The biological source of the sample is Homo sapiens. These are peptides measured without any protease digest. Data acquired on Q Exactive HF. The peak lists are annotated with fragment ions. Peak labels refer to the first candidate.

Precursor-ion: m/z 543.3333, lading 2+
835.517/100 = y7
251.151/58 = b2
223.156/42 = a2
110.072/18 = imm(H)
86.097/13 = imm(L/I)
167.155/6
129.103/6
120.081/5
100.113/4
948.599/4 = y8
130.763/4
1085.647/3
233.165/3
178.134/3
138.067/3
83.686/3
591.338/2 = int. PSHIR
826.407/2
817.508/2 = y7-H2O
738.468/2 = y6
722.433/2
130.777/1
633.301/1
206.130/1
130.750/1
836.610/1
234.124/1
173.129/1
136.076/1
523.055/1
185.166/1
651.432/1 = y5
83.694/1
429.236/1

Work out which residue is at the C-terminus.
It is leucine or isoleucine (L/I).

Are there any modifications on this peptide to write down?
No, there is none to report.

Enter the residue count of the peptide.
Residue count: 9.

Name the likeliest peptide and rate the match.
HLPSHIRIL
Confidence in the match: firm

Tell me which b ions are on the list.
b2.

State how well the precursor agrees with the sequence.
The expected m/z is 543.3326, making the error +1.4 ppm.

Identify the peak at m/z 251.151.
The ion at m/z 251.151 is b2, corresponding to the first 2 residues (HL), charge 1+.